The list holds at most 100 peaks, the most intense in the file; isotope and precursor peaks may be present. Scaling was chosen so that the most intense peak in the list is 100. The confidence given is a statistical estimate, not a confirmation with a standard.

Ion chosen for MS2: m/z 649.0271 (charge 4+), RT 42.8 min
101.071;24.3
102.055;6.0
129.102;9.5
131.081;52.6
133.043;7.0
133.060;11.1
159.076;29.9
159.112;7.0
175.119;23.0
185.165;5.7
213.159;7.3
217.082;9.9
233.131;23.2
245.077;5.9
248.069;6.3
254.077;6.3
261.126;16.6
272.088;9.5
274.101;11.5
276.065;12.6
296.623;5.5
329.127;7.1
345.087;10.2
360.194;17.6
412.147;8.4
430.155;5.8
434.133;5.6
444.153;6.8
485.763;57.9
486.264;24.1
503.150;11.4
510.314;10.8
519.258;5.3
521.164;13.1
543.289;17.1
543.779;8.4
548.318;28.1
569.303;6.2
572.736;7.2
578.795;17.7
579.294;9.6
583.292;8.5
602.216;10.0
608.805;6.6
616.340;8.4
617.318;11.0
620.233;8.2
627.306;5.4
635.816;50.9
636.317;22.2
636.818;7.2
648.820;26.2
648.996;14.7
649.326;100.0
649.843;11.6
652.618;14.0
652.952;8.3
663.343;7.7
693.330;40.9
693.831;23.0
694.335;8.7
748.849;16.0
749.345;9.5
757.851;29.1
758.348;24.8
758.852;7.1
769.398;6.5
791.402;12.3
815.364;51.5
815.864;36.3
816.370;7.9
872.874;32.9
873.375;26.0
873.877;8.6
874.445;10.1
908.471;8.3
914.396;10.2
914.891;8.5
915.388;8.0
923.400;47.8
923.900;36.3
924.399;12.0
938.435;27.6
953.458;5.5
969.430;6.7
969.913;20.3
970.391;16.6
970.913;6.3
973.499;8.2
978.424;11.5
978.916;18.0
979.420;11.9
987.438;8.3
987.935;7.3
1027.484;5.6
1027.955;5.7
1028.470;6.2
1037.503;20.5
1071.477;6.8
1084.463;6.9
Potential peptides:
1. SADC(cam)SVQTDDEDNADWEQPVRR (prob. 0.99)
Mods: carbamidomethylation on C4
Chemical formula: C103H157N33O44S
Error: +0.4 ppm
Backbone bonds with an ion: 14 of 21
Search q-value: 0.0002
Protein's organism: Mus musculus
Order taken from the database: S1-A2, A14-D15, W16-R21
Interpreted peaks:
101.071  imm(Q)
102.055  imm(E)
131.081  a2
133.043  imm(C(cam))
159.076  b2
175.119  y1
217.082  TD internal
245.077  DE internal
248.069  C(cam)S internal
274.101  b3
276.065  DC(cam) internal
430.155  EDNA internal
434.133  b4
485.763  y7++
486.264  y7++ 13C
503.150  b5-H2O
510.314  y4-NH3
521.164  b5
578.795  y9++
579.294  y9++ 13C
620.233  b6
627.306  y10-NH3++
635.816  y10++
636.317  y10++ 13C
636.818  y10++ 13C2
693.330  y11++
693.831  y11++ 13C
694.335  y11++ 13C2
748.849  y12-H2O++
749.345  y12-H2O++ 13C
757.851  y12++
758.348  y12++ 13C
758.852  y12++ 13C2
815.364  y13++
815.864  y13++ 13C
816.370  y13++ 13C2
872.874  y14++
873.375  y14++ 13C
873.877  y14++ 13C2
914.396  y15-H2O++
914.891  y15-H2O++ 13C
915.388  y15-H2O++ 13C2
923.400  y15++
923.900  y15++ 13C
924.399  y15++ 13C2
978.424  y16-H2O++
978.916  y16-NH3++
979.420  y16-NH3++ 13C
987.438  y16++
987.935  y16++ 13C
1027.955  y17-H2O++
1028.470  y17-H2O++ 13C
1071.477  y18-H2O++

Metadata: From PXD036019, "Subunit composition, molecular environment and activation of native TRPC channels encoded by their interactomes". The study's record names Mus musculus and Rattus norvegicus. Recorded for this sample: material: brain plasma membrane-enriched fraction; genotype: TRPC1 knockout; treatment: affinity purification with anti-TRPC1 antibodies (1A+1B); extract: solubilised in ComplexioLyte CL-91. Proteolysis was carried out with trypsin.